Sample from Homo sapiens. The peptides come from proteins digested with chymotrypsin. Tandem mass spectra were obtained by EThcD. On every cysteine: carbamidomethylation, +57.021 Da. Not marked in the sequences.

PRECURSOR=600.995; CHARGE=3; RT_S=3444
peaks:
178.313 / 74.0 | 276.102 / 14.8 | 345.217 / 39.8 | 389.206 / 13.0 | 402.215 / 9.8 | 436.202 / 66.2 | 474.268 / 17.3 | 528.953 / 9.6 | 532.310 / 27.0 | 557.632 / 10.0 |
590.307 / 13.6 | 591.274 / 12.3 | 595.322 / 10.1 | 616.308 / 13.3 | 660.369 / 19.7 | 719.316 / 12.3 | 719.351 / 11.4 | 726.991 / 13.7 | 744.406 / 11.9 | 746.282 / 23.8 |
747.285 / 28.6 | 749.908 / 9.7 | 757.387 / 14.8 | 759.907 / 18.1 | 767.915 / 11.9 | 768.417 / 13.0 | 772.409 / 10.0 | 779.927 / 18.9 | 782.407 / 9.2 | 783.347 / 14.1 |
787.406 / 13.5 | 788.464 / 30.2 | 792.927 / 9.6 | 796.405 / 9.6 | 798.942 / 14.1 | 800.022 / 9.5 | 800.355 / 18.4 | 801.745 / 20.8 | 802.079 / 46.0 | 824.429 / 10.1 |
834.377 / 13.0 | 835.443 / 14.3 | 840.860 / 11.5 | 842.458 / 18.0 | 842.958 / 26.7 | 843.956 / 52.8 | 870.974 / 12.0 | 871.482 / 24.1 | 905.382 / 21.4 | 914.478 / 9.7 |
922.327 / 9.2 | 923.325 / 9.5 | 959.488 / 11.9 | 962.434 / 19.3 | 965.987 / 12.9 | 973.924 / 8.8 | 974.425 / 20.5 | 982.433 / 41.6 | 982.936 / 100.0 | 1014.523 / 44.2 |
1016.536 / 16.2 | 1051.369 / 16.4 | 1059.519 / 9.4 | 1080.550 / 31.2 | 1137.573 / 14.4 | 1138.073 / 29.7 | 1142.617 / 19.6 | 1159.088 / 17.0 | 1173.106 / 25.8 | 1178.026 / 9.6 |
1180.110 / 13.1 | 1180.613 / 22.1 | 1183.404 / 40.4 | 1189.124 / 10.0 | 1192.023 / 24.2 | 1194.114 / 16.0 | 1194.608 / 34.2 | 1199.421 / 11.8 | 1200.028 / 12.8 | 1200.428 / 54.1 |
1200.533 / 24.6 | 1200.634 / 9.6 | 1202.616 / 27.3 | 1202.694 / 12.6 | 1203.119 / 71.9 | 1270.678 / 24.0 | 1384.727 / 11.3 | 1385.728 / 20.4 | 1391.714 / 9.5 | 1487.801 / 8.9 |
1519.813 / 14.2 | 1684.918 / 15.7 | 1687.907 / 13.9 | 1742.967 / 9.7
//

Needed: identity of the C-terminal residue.
Leucine or isoleucine, written L/I.

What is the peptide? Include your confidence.
TSVINQKLKDDEVAQL
ID confidence: secure
Close rivals: none found

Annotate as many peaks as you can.
c15^2 (843.956), z9 (1014.523), c7 (788.464), c5 (532.310), z15^2 iso1 (842.958), z11 (1270.678), z12+1 (1385.728), c6 (660.369), z10 (1142.617), c14^2 (779.927), z15^2 (842.458), z15+1 (1684.918), b15^2 (835.443), z14^2 (798.942), c13^2 (744.406), z12 (1384.727), precursor-17^3 (595.322), c13 (1487.801)

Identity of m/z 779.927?
The peak at m/z 779.927 belongs to c14^2, i.e. the first 14 residues (TSVINQKLKDDEVA), charge 2+.

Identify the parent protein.
L-lactate dehydrogenase B chain (LDHB, P07195), residues 302 to 317.